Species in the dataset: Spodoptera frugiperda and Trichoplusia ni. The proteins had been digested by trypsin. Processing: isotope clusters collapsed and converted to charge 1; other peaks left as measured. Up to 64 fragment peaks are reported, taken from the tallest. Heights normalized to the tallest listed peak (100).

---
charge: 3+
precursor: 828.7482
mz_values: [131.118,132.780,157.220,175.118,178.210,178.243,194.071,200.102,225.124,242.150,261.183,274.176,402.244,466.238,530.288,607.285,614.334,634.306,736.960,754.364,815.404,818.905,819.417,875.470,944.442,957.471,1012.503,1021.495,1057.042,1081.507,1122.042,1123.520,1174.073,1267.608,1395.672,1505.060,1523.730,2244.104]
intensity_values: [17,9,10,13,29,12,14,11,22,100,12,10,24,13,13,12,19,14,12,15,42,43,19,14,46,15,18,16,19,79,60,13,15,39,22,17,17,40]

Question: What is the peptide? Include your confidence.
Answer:
#1 IQMAQYLLQQSVHESNPN(deam)LGGR - 95%

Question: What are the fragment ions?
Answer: 175.118: y1, 200.102: AQ internal, 225.124: b2-17, 242.150: b2, 402.244: y4, 614.334: y6, 634.306: y12^2, 815.404: y8, 818.905: y15^2, 944.442: y9, 1012.503: y18-17^2, 1081.507: y10, 1122.042: y20^2, 1267.608: y12, 1395.672: y13, 1523.730: y14

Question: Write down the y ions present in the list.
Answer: y1, y4, y6, y8, y9, y10, y12, y13, y14, y15 and y20.

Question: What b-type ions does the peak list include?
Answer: b2.

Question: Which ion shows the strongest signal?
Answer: m/z 242.150 = b2; the first 2 residues (IQ), charge 1+.